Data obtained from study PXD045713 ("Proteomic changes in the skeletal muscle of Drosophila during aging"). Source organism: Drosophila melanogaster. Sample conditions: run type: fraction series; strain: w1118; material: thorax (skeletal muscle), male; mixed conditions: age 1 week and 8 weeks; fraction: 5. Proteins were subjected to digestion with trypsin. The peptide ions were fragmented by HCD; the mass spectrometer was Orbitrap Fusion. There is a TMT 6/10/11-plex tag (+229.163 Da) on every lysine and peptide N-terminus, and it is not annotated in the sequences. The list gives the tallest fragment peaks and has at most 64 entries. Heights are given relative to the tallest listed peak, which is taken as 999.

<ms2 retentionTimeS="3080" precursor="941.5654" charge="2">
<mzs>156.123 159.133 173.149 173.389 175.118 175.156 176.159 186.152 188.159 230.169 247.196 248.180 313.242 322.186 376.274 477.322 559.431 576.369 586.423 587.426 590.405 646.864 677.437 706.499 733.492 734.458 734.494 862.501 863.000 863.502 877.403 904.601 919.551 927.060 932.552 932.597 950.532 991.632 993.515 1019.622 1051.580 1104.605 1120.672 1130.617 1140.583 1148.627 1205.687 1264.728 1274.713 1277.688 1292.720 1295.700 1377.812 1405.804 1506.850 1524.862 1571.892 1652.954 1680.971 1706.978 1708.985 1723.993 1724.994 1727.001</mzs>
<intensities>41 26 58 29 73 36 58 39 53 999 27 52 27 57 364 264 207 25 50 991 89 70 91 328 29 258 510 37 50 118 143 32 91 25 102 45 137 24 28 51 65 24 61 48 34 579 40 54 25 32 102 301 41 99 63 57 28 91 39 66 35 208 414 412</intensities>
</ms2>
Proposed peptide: KFPTSEGSLTK
Match probability: 99%
Competing matches: nothing close
Mods: only the fixed ones | Chemical formula: C77[13C]12H147N16[15N]3O24 | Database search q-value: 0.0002 | From protein: Z band alternatively spliced PDZ-motif protein 67, isoform G (Zasp67, Q9VT49)
Assigned peaks:
m/z 230.169: cleaved tag
m/z 376.274: y1
m/z 477.322: y2
m/z 559.431: a1
m/z 587.426: b1
m/z 590.405: y3
m/z 646.864: b8^2
m/z 677.437: y4
m/z 706.499: a2
m/z 734.458: y5
m/z 734.494: b2
m/z 863.502: y6
m/z 904.601: a4
m/z 932.552: precursor-H2O^2
m/z 932.597: b4
m/z 950.532: y7
m/z 991.632: a5
m/z 1019.622: b5
m/z 1051.580: y8
m/z 1130.617: y9-H2O
m/z 1148.627: y9
m/z 1205.687: b7
m/z 1264.728: a8
m/z 1274.713: b8-H2O
m/z 1277.688: y10-H2O
m/z 1292.720: b8
m/z 1295.700: y10
m/z 1377.812: a9
m/z 1405.804: b9
m/z 1506.850: b10